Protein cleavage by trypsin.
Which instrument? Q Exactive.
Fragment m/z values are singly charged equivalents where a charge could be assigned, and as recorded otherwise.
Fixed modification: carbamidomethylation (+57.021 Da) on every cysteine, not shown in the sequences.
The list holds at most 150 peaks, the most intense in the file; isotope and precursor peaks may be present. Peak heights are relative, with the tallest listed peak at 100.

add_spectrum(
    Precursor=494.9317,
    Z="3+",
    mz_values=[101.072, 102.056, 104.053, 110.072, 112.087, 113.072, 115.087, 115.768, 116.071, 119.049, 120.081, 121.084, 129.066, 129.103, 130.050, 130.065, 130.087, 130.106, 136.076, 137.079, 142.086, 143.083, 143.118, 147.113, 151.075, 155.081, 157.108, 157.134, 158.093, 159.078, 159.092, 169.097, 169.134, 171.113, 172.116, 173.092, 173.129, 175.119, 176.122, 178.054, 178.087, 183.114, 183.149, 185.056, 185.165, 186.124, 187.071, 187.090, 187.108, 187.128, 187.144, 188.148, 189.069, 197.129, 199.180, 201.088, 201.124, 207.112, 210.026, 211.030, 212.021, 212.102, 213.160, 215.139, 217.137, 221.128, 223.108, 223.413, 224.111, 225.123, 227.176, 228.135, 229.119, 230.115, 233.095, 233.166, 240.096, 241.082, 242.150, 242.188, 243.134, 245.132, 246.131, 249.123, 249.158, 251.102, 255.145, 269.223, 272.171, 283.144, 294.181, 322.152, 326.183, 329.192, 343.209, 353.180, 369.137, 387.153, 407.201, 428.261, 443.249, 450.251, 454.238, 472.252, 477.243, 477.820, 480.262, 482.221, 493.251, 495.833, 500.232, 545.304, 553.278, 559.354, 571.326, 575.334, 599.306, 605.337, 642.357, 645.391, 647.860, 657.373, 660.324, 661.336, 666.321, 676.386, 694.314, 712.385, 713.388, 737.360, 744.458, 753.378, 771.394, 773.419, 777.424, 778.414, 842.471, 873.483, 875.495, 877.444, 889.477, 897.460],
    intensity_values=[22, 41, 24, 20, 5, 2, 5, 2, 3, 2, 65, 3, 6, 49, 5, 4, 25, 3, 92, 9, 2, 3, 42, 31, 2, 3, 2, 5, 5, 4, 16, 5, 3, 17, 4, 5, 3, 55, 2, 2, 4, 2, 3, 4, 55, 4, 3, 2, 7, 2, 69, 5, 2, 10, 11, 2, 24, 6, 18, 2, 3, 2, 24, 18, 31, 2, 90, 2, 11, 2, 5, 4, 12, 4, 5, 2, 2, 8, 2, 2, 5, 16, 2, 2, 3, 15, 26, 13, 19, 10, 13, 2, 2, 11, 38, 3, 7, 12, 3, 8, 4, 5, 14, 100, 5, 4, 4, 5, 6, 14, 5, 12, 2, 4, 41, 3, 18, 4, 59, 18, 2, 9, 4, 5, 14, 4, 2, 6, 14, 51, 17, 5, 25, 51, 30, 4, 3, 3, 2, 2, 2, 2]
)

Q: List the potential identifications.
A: {"LVEEQLEAVEAPR": "99%"}

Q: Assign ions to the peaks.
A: 101.072: Imm-Q | 102.056: Imm-E | 112.087: Imm-R-NH3 | 157.108: y(1)-H2O | 158.093: y(1)-NH3 | 175.119: y(1) | 176.122: y(1) M+1 | 185.165: a(2) | 213.160: b(2) | 255.145: y(2)-NH3 | 272.171: y(2) | 326.183: y(3)-NH3 | 343.209: y(3) | 387.153: internal EEQ | 454.238: y(4)-H2O | 472.252: y(4) | 500.232: internal EEQL | 571.326: y(5) | 599.306: b(5) | 642.357: y(6) | 712.385: b(6) | 771.394: y(7)

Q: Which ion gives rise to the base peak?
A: Identity of m/z 472.252: y(4) - the last 4 residues (EAPR), charge 1+.

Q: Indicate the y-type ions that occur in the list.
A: y1, y2, y3, y4, y5, y6 and y7.